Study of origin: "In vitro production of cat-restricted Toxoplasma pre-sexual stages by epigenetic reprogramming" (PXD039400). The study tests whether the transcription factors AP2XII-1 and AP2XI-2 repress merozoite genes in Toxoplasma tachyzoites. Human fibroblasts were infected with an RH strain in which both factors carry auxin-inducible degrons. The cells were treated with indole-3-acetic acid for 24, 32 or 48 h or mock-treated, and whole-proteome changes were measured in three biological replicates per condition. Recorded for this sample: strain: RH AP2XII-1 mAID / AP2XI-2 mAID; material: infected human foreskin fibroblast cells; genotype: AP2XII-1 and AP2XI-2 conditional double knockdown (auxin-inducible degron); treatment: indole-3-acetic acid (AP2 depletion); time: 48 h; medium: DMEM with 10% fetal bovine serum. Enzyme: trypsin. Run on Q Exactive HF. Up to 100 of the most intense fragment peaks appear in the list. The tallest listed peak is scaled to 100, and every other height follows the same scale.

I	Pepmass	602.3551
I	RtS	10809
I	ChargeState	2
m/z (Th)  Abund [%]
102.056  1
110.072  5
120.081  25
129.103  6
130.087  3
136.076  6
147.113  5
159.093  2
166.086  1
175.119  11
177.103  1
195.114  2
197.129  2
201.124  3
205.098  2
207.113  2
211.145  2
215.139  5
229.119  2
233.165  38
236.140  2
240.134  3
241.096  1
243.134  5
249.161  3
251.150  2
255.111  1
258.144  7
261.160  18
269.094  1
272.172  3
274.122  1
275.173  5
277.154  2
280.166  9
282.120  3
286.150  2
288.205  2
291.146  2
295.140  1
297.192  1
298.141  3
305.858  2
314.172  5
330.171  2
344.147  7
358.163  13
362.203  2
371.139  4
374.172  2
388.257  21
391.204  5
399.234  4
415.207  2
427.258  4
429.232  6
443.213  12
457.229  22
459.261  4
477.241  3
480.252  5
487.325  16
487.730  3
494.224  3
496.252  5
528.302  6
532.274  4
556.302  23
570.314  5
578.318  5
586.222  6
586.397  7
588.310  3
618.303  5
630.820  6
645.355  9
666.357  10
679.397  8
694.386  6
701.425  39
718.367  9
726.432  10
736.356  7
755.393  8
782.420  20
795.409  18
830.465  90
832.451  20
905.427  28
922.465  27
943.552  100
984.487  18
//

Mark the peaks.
{"y8": 943.552, "y7": 830.465, "y6": 701.425, "a2": 233.165, "imm(F)": 120.081, "int(IEDV)": 457.229, "y3": 388.257, "b2": 261.160, "y4": 487.325, "int(IED)": 358.163, "int(EDVV)": 443.213, "y5": 586.397, "y2-NH3": 258.144, "int(EDV)": 344.147, "y1-H2O": 129.103, "int(IE)": 243.134, "int(DVV)": 314.172, "y1": 147.113, "int(IE-CO)": 215.139, "y2": 275.173, "int(DVVL)": 427.258, "y1-NH3": 130.087, "imm(E)": 102.056}

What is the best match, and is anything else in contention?
FLIEDVVLQK
Probability: 0.99

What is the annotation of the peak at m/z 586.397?
m/z 586.397, ion y5, the last 5 residues (VVLQK), charge 1+.